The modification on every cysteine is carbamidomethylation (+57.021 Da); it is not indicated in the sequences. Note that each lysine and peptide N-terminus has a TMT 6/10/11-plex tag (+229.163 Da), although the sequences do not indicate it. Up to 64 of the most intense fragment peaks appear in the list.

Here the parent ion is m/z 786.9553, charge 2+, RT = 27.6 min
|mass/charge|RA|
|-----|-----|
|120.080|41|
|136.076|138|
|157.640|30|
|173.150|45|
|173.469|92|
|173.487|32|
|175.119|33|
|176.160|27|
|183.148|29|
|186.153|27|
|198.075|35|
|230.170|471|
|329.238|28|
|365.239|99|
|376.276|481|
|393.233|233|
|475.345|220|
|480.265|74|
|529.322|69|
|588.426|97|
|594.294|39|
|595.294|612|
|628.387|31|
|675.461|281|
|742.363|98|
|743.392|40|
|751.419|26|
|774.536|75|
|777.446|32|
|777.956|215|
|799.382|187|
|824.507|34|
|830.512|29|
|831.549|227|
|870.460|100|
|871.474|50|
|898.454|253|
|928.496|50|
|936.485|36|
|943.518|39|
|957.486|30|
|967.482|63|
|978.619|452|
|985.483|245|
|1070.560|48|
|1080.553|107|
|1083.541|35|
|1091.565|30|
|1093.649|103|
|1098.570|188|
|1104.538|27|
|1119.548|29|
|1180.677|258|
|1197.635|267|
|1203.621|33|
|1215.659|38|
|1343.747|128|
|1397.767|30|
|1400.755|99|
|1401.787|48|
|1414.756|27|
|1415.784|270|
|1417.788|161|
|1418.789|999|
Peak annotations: y1 +K (376.28) | y2 +V (475.35) | y3 +I (588.43) | y4 +S (675.46) | y5 +V (774.54) | y6 +G (831.55) | y7 +F (978.62) | y8 +D (1093.65) | y9 +S (1180.68) | b1 +Y (393.23) | b2 +S (480.27) | b3 +D (595.29) | b4 +F (742.36) | b5 +G (799.38) | b6 +V (898.45) | b7 +S (985.48) | b8 +I (1098.57) | b9 +V (1197.64) | b7-H2O (967.48) | b8-H2O (1080.55) | a1 (365.24) | a6 (870.46) | a7 (957.49) | p-H2O++ (777.96) | F immonium (120.08) | Y immonium (136.08) | intact tag (230.17)
ID: YSDFGVSIVK
P(correct): 99%
Modified residues: only the fixed ones
Molecular formula: C68[13C]8H119N13[15N]2O20
Precursor mass error: -0.3 ppm
Explained intensity: 66%
Bonds covered: 9 of 9
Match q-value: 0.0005
Source protein: Uncharacterized protein (CHLRE_12g551350v5, A0A2K3D657)
Measured neutral mass: 1571.896 Da

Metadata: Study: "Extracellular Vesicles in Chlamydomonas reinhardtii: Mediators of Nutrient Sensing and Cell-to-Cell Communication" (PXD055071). The sample was taken from Chlamydomonas reinhardtii. Sample details: material: extracellular vesicles from culture medium. The proteins had been digested by trypsin. Run on Orbitrap Fusion, fragmented with HCD.